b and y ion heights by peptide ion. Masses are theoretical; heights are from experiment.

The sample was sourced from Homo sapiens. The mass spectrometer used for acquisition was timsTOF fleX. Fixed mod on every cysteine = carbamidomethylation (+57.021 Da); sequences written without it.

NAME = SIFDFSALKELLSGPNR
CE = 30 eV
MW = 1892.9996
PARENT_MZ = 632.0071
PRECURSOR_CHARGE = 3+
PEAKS
- 530.2681;34 y5
- 610.2871;12 b5
- 756.4363;13 y7
- 803.4298;27 b15^2
- 847.4490;66 y15^2
- 881.4404;55 b8
- 885.4789;58 y8
- 1013.5738;100 y9
- 1126.6578;26 y10
- 1138.5779;51 b10
- 1251.6620;50 b11

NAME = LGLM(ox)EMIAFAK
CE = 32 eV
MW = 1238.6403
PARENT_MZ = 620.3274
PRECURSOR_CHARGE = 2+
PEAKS
- 809.4226;15 y7
- 875.4365;100 b8
- 956.4580;81 y8
- 1022.5049;48 b9
- 1069.5420;45 y9
- 1126.5635;76 y10

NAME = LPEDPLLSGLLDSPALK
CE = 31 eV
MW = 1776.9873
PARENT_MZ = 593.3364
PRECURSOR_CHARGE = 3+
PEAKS
- 856.5139;87 y8
- 865.4666;93 b8
- 913.5353;57 y9
- 922.4880;34 b9
- 1000.5673;87 y10
- 1035.5721;100 b10
- 1113.6514;66 y11

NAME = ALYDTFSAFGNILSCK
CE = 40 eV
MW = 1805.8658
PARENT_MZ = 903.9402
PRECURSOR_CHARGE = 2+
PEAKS
- 798.3668;12 b7
- 869.4040;26 b8
- 938.4764;40 y8
- 1009.5135;11 y9
- 1016.4724;60 b9
- 1096.5455;100 y10
- 1243.6140;26 y11

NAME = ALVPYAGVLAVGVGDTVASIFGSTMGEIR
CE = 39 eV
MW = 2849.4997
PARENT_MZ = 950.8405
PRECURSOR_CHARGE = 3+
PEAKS
- 684.3530;17 y13^2
- 792.3903;53 y15^2
- 850.4088;47 y8
- 884.5240;86 b9
- 898.9460;100 y18^2
- 955.5612;73 b10
- 997.4772;58 y9
- 1040.5408;61 y21^2
- 1054.6295;34 b11
- 1110.5612;55 y10

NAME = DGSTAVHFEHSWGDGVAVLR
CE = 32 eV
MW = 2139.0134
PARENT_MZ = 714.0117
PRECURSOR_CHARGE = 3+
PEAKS
- 815.3682;57 b8
- 854.9313;63 y15^2
- 890.4499;37 y16^2
- 926.9161;61 b18^2
- 940.9738;100 y17^2
- 944.4108;10 b9
- 972.5261;46 y9
- 983.4581;50 b19^2
- 1013.0005;41 y19^2
- 1059.5582;51 y10
- 1081.4697;36 b10
- 1168.5018;30 b11

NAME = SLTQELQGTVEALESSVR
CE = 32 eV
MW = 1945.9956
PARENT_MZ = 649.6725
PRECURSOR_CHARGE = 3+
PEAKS
- 690.3781;73 y6
- 890.4578;79 y8
- 930.4891;100 y17^2
- 958.4840;26 b9
- 989.5262;65 y9

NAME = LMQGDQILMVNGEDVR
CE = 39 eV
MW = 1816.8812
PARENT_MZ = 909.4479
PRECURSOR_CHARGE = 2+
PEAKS
- 545.2388;93 b5
- 899.4655;17 b8
- 919.4302;82 y8
- 1032.5143;100 y9
- 1129.5745;43 b10

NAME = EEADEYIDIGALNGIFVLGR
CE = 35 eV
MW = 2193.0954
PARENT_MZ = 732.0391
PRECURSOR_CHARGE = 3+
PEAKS
- 574.1991;5 b5
- 761.4669;6 y7
- 850.3465;5 b7
- 875.4803;100 y16^2
- 875.5098;40 y8
- 965.3735;100 b8
- 968.5124;22 y18^2
- 988.5938;86 y9
- 1059.6310;16 y10
- 1078.4575;23 b9
- 1116.6525;24 y11
- 1135.4790;13 b10

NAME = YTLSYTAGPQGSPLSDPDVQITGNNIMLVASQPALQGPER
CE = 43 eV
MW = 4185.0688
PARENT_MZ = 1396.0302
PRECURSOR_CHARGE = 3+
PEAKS
- 867.4683;34 y8
- 995.5269;62 y9
- 1055.0597;64 y20^2
- 1082.5153;58 b10
- 1082.5590;100 y10
- 1153.5961;32 y11